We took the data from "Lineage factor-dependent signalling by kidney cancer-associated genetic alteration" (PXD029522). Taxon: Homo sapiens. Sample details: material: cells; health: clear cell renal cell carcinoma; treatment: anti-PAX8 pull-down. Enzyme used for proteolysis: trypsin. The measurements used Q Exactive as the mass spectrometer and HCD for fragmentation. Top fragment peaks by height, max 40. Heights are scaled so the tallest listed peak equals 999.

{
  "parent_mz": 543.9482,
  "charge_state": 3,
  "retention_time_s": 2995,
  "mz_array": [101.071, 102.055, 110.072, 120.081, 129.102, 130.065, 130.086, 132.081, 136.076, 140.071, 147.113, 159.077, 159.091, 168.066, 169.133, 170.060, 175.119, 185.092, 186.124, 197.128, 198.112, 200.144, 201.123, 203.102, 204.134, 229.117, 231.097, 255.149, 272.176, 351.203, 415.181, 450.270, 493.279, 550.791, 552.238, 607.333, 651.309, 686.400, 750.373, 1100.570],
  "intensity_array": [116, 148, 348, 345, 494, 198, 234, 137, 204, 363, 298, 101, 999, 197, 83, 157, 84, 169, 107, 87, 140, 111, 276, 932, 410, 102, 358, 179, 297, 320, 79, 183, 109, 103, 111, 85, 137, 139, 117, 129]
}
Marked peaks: 147.113 -> y1; 204.134 -> y2; 351.203 -> y3; 450.270 -> y4; 686.400 -> y6; 493.279 -> y8++; 1100.570 -> y9; 550.791 -> y9++; 607.333 -> y10++; 231.097 -> b2; 129.102 -> y1-H2O; 130.086 -> y1-NH3; 186.124 -> y2-H2O; 203.102 -> a2; 201.123 -> internal-LD-CO; 229.117 -> internal-LD; 415.181 -> internal-DGK[+114.0317]; 552.238 -> internal-DGK[+114.0317]H; 102.055 -> immonium E; 110.072 -> immonium H; 120.081 -> immonium F; 159.091 -> immonium W
Best hit: TEWLDGK[+114.0317]HVVFGK
Confidence: 85%
Molecular formula: C76H112N18O22
Error: +1.8 ppm
Cleavages seen: 9 of 12
From protein: Peptidyl-prolyl cis-trans isomerase A (PPIA, P62937)
Position in protein: 119-131
Neutral mass: 1628.823 Da